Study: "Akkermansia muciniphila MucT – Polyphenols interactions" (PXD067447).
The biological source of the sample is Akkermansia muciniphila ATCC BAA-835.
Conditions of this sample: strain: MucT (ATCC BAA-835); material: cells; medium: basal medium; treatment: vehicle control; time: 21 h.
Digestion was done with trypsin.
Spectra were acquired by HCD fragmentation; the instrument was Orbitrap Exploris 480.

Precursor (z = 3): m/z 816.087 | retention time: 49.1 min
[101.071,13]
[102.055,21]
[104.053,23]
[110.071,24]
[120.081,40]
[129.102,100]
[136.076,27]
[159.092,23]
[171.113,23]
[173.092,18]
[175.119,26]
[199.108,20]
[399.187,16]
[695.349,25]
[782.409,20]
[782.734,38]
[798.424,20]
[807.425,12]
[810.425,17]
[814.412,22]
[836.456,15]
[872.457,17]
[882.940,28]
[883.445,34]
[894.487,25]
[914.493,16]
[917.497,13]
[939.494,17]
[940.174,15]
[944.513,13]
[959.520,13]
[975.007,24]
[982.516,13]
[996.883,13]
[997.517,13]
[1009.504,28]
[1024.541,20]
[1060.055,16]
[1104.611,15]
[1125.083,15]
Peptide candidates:
1. TPEAVALHYIDNLDAKLEMFR (confidence 99%)
Elemental formula: C110H172N28O33S
Share of listed intensity explained: 55%
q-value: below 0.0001
Protein's organism: Akkermansia muciniphila
Stretches of unproven order: Y9-L13, A15-K16, L17-E18, M19-F20
Ions assigned: 175.119 (y1) | 695.349 (y5) | 894.487 (y7) | 1009.504 (y8) | 814.412 (y13²⁺) | 882.940 (y14²⁺) | 939.494 (y15²⁺) | 975.007 (y16²⁺) | 1024.541 (y17²⁺) | 1060.055 (y18²⁺) | 782.409 (y20³⁺) | 199.108 (b2) | 399.187 (b4) | 997.517 (b18²⁺) | 171.113 (a2) | 102.055 (imm. E) | 104.053 (imm. M) | 110.071 (imm. H) | 120.081 (imm. F) | 136.076 (imm. Y) | 883.445 (y14²⁺ isotope)